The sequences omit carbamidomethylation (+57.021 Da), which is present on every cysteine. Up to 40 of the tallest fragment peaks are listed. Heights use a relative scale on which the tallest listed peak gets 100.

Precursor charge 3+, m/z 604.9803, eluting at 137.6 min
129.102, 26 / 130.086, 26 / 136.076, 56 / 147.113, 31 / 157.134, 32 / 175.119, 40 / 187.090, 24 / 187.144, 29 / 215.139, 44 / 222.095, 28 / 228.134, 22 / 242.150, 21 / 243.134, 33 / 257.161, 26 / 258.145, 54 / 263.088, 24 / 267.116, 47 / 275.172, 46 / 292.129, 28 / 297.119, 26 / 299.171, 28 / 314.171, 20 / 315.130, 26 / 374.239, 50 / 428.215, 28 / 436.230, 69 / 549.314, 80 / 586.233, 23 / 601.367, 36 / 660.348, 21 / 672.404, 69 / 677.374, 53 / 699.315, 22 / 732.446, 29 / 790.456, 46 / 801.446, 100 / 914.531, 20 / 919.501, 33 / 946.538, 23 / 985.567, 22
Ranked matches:
1) MYYGALEAIEANLVQK | 99%
Calculated monoisotopic mass: 1811.9128 Da | Precursor error: +3.5 ppm | Matched intensity: 64% | Bond coverage: 10 of 15 | Measured neutral mass: 1811.919 Da | Order taken from the database: M1-A5, N12-L13
Peak annotations:
147.11: y1 +K
275.17: y2 +Q
374.24: y3 +V
601.37: y5 +NL
672.40: y6 +A
801.45: y7 +E
914.53: y8 +I
985.57: y9 +A
586.23: b5
699.32: b6 +L
129.10: y1-H2O
130.09: y1-NH3
257.16: y2-H2O
258.15: y2-NH3
267.12: a2
215.14: int(LE-CO)
228.13: int(NL)
242.15: int(GAL)
243.13: int(LE)
292.13: int(YGA)
297.12: int(EAN-H2O)
299.17: int(ANL)
314.17: int(ALE)
315.13: int(EAN)
428.22: int(IEAN)
136.08: immonium Y

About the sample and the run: The analysed material came from Dicentrarchus labrax. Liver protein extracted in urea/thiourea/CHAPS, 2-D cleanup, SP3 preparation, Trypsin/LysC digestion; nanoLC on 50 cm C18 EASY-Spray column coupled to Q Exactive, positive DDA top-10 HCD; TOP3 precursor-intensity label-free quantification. Digestion enzyme: trypsin. Source instrument: Q Exactive.